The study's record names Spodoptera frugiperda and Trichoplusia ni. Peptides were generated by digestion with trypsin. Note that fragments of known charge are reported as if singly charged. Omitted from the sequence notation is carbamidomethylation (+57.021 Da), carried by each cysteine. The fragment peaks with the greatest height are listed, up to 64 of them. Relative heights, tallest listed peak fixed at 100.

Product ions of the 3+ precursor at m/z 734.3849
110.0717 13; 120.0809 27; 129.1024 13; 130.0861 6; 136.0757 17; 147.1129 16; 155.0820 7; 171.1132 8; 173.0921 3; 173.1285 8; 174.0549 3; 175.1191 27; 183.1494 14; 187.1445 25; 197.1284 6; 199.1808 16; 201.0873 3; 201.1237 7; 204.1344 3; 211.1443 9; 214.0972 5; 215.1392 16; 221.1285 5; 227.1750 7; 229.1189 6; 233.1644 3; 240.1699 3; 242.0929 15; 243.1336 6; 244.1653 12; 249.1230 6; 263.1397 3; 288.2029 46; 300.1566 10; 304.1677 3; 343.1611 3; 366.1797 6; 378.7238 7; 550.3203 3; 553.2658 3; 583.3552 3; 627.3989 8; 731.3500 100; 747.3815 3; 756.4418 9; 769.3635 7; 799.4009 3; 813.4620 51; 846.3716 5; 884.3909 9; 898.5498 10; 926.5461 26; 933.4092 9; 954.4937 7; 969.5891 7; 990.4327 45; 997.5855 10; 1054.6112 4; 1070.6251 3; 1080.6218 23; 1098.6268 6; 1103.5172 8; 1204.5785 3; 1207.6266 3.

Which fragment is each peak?
y1 +R 175.1191 | y2 +I 288.2029 | y6 731.3500 | y6^2+ 366.1797 | y7 +D 846.3716 | y8 +S 933.4092 | y9 +G 990.4327 | y10 +L 1103.5172 | b5 627.3989 | b6 +E 756.4418 | b6^2+ 378.7238 | b7 +G 813.4620 | b8 +L 926.5461 | b9 +A 997.5855 | b10 +T 1098.6268 | b10-H2O 1080.6218 | a8 898.5498 | a9 969.5891 | internal AT-H2O 155.0820 | internal GL 171.1132 | internal AT 173.0921 | internal PL-CO 183.1494 | internal TL-CO 187.1445 | internal TL-H2O 197.1284 | internal LL-CO 199.1808 | internal DI-CO 201.1237 | internal PL 211.1443 | internal TL 215.1392 | internal LL 227.1750 | internal DI 229.1189 | internal LE 243.1336 | internal LEG 300.1566 | F immonium 120.0809

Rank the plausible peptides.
{"RFPLLEGLATLGSDPACDIR": "near certain, 99%"}

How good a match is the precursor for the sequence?
The calculated m/z is 734.3843, so the error is +0.8 ppm.

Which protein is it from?
Serine/arginine repetitive matrix protein 2 (LOC118270277, A0A9R0EKP6, Spodoptera frugiperda), residues 18 to 37.